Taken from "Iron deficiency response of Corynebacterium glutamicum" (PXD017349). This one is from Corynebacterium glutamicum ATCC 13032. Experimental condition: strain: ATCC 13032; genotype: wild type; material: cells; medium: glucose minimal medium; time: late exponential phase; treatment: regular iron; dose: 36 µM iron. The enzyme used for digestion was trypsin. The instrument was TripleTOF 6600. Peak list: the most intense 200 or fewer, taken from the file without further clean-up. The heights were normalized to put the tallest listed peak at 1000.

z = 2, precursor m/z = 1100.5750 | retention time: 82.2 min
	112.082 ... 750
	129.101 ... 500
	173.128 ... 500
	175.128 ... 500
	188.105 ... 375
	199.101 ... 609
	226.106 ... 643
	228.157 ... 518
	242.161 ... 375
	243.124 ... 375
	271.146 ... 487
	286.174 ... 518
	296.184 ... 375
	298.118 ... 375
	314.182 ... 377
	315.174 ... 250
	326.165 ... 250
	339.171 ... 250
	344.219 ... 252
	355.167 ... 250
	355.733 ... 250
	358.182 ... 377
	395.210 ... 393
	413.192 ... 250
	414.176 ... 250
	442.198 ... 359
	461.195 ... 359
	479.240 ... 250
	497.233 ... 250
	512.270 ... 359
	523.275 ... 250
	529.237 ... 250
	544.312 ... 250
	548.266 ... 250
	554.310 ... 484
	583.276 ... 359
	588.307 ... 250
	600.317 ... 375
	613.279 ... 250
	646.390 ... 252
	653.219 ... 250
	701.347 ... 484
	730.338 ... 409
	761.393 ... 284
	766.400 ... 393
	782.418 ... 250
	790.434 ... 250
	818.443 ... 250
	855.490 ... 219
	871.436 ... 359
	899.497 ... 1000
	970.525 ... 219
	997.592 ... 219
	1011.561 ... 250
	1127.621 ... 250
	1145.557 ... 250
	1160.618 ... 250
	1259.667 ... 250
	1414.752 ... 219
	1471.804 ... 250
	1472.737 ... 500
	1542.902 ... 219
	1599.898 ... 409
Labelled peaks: y5 at 600.317; y6 +T at 701.347; y8 +VV at 899.497; y10 +MD at 1145.557; y13 +GVI at 1414.752; y5-NH3 at 583.276; y7-H2O at 782.418; b4-H2O at 339.171
Best candidate: GLADMLKGGVIMDVVTPEQAR
Estimated confidence: 90%
Other contenders: -
Calculated monoisotopic mass: 2199.1392 Da; Error: -1.7 ppm; Explained intensity: 14%; Backbone bonds with an ion: 5 of 20; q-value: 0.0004; Protein match: Pyridoxal 5'-phosphate synthase subunit PdxS (pdxS, P82134); Taxon: Corynebacterium glutamicum; Precursor neutral mass: 2199.135 Da; Order not shown by the fragments: G1-G8, G9-I11, M12-D13, P17-R21